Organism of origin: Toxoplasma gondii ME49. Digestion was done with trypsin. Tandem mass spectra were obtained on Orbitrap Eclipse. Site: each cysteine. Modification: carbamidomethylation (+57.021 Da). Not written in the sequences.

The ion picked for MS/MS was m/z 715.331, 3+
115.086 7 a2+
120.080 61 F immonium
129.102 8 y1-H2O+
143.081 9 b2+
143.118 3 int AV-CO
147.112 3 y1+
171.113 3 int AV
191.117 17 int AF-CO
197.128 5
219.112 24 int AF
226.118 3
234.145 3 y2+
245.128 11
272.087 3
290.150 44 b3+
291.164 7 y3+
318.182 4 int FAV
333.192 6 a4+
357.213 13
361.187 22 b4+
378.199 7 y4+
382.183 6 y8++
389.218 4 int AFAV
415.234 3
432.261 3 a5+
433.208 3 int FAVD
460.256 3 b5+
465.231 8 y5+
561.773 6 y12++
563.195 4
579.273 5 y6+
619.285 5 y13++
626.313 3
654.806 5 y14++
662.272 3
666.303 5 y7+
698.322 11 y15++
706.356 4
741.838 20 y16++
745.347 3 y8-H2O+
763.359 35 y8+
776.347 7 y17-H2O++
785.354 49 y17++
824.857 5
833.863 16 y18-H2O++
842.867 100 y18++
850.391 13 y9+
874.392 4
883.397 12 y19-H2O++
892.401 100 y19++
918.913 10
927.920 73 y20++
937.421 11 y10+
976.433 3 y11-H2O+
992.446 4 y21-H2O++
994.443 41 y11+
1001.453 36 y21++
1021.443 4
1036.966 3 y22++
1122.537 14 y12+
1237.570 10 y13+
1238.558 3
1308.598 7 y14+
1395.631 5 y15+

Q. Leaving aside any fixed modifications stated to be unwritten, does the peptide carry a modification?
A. No reportable modification.

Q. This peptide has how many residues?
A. The peptide has 23 residues.

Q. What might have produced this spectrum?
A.
  AAFAVDSSSADKGSSPSNSSGSK 0.99